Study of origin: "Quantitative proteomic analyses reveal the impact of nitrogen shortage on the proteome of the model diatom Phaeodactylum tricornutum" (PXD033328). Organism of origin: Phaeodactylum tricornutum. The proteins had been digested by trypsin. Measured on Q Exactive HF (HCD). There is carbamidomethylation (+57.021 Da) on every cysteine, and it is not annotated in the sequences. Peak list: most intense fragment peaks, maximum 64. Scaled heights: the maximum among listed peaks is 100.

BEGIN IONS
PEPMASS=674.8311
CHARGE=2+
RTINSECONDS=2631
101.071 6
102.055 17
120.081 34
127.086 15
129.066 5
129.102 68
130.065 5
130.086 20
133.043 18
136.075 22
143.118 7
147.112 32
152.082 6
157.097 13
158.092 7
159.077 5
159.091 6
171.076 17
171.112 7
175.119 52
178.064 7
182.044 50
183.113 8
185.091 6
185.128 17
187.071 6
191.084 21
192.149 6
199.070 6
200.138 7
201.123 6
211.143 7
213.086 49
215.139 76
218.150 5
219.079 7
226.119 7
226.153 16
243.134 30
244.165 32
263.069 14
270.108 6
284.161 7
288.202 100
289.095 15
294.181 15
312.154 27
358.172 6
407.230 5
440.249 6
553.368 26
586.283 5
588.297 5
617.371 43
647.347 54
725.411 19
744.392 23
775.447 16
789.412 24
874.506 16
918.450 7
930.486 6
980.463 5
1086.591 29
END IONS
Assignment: DM(ox)PDVKPFDLR
Assignment confidence: 99%
Modified residues: oxidation on M2; Chemical formula: C59H93N15O19S; Precursor error: -1.2 ppm; Matched intensity: 30%; Bond coverage: 6 of 10; Protein's organism: Phaeodactylum tricornutum; Neutral mass: 1347.648 Da
Peak labels:
175.119: y1
288.202: y2
647.347: y5
775.447: y6
874.506: y7
1086.591: y9
263.069: b2
158.092: y1-NH3
199.070: b2-CH4SO
312.154: internal PDV
440.249: internal PDVK
120.081: immonium F